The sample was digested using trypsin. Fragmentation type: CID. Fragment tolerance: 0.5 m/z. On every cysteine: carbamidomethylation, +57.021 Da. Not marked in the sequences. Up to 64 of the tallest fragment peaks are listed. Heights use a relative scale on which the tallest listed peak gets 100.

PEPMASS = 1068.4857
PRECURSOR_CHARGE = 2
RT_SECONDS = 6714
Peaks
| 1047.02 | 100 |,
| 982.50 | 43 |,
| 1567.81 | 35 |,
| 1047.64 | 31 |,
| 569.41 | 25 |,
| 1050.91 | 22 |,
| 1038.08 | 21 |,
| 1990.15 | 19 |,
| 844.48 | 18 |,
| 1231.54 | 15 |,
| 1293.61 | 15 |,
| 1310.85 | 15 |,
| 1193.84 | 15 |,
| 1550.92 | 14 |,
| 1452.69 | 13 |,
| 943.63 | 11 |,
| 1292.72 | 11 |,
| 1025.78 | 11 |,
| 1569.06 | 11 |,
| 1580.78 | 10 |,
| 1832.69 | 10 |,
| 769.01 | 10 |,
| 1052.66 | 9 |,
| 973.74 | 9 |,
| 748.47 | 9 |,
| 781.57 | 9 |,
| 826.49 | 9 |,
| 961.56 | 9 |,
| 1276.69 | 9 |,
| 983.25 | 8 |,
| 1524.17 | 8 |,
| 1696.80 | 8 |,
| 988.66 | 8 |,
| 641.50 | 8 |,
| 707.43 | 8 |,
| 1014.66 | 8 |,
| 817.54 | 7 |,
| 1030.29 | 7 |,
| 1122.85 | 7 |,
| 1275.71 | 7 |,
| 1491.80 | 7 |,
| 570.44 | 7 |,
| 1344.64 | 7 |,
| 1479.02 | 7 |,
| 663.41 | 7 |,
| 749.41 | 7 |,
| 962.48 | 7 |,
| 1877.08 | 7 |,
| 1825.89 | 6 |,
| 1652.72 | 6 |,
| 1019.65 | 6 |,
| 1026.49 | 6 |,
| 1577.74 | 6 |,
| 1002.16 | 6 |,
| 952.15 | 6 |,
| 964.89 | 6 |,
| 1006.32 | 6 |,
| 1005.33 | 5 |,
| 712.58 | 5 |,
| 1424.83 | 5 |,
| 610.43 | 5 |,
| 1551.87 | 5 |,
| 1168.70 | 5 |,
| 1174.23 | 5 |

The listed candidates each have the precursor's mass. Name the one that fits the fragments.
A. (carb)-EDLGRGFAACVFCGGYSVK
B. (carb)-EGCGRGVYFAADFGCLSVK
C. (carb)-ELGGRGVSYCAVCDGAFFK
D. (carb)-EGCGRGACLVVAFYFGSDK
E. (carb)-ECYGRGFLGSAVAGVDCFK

The answer is C.

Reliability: good, 85%
Ion assignments: 569.41 y5+; 570.44 y5+ M+1; 712.58 b7+; 781.57 b8-H2O+; 826.49 y7-H2O+; 844.48 y7+; 943.63 y8+; 973.74 y18-H2O++; 982.50 y18++; 1014.66 y9+; 1275.71 b12-NH3+; 1292.72 b12+; 1452.69 b13+; 1567.81 b14+; 1580.78 y14+; 1825.89 b17-NH3+